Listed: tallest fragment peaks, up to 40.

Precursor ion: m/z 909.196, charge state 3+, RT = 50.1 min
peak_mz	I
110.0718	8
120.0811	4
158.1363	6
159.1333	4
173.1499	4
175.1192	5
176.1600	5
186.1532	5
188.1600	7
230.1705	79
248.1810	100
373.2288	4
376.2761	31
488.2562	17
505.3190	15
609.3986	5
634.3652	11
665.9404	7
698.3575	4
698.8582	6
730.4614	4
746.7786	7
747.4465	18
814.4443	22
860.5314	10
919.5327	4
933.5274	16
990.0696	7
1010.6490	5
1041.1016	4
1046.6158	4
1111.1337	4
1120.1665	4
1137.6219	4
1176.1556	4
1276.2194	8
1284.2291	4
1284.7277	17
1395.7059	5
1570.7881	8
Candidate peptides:
  (tmt)-E(me)DK(tmt)YEEEIK(tmt)LLEEK(tmt) (fairly high)
Calculated mass: 2724.5609 Da
Explained intensity: 53%
Taxon: Mus musculus
Precursor neutral mass: 2724.566 Da
Ions assigned:
376.2761  y_1
505.3190  y_2
634.3652  y_3
747.4465  y_4
860.5314  y_5
609.3986  y_6++
665.9404  y_7++
730.4614  y_8++
746.7786  y_12+++
373.2288  b_1
488.2562  b_2
1137.6219  b_5
1395.7059  b_7
698.3575  b_7++
933.5274  b_9++
990.0696  b_10++
1046.6158  b_11++
1111.1337  b_12++
230.1705  cleaved tag
698.8582  b_7++ M+1

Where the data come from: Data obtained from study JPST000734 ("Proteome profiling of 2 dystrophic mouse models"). The sample was sourced from Mus musculus. Experimental condition: strain: C57BL/6 background; material: tibialis anterior muscle; health: mixed: healthy and Duchenne muscular dystrophy models; multiplexed genotypes: wild type, mdx, mdx52 (3 mice each); fraction: IEF fraction 49. Protein cleavage by trypsin. Mass spectrometer: Q Exactive. Fragmentation method: HCD.